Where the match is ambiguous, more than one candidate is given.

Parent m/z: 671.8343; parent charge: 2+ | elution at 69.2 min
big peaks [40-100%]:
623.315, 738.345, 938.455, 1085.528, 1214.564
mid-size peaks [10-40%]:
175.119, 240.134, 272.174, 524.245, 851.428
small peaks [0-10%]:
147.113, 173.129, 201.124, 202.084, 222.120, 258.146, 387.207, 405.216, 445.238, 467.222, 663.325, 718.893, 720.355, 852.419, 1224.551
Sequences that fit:
1. KEFSIDVGYER 99%
Mods: none
Chemical formula: C60H91N15O20
Precursor mass error: -1.8 ppm
Intensity explained: 89%
Order not fixed by the main ion series: Y9-E10
Identified fragments:
int(SI-CO): 173.129
y1: 175.119
int(SI): 201.124
b2-H2O: 240.134
b2: 258.146
b3-H2O: 387.207
b3: 405.216
y3: 467.222
y4: 524.245
y5: 623.315
prec-NH3 2+: 663.325
b6: 720.355
y6: 738.345
y7: 851.428
y8: 938.455
y9: 1085.528
y10: 1214.564

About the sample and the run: Sample: Mus musculus. Cleavage enzyme: trypsin. MS2 spectra: HCD, acquired on Orbitrap Exploris 480.